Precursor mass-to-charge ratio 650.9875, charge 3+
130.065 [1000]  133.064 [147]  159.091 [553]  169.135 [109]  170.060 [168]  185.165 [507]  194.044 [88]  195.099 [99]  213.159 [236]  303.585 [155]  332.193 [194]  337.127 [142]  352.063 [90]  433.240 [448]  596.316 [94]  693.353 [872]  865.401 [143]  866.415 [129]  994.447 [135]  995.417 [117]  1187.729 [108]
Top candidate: VLESGATWLEGDPYTGQK
Confidence: 90%
Runners-up: none
Calculated mass: 1949.9371 Da; Precursor error: +1.8 ppm; Intensity explained: 56%; Bonds covered: 6 of 17; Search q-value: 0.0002; Protein match: Pyrolysin (pls, P72186); Species: Pyrococcus furiosus; Precursor neutral mass: 1949.941 Da
Peak assignments:
* 693.353 = y6
* 159.091 = imm(W)
* 185.165 = a2
* 433.240 = y4
* 213.159 = b2
* 332.193 = y3
* 865.401 = y8
* 994.447 = y9

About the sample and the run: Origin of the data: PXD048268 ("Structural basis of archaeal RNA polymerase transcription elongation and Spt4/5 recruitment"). Sample organism: Pyrococcus furiosus. Sample conditions: strain: HisOnly; material: His-tag affinity eluate from cell lysate; genotype: plasmid expressing 6xHis-tag only; treatment: pulldown bait: His-tag only (control); time: 12 hours growth; medium: half-strength SME with yeast extract, peptone, pyruvate; setting: 95 °C, anaerobic. Protein digestion was performed with trypsin. The mass spectrometer used for acquisition was Q Exactive HF.